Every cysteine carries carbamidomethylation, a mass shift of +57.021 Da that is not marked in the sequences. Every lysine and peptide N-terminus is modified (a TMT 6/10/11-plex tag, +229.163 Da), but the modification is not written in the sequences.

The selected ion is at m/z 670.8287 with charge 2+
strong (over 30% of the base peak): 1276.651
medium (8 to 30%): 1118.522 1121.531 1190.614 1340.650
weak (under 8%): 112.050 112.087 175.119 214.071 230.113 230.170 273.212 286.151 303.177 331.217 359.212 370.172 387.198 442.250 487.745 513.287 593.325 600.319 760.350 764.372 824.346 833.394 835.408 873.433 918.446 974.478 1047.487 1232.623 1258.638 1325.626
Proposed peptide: EM[Oxidation]ASCITQR, 90%
Mods: oxidation on M2
Molecular formula: C50[13C]4H94N15[15N]O19S2
Protein: Pre-rRNA-processing protein TSR2 homolog (TSR2, Q969E8)
Taxon: Homo sapiens
Peak labels:
R-NH3 immonium: 112.087
y1: 175.119
tag ion: 230.170
y2-NH3: 286.151
y2: 303.177
a1: 331.217
b1: 359.212
y3-NH3: 387.198
b2-CH4SO: 442.250
b3-CH4SO: 513.287
b4-CH4SO: 600.319
b5-CH4SO: 760.350
y6: 764.372
b5: 824.346
y7: 835.408
b6-CH4SO: 873.433
y8-CH4SO: 918.446
b7-CH4SO: 974.478
prec: 1340.650

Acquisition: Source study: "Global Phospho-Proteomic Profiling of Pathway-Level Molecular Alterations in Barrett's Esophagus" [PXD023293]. Derived from Homo sapiens. Recorded for this sample: material: esophageal biopsy; multiplexed: Barrett's esophagus, paired adjacent normal and non-Barrett's control biopsies. The peptides result from digestion with trypsin. Data were collected on Q Exactive HF-X. The software merged each recognised isotope cluster into one peak at charge 1.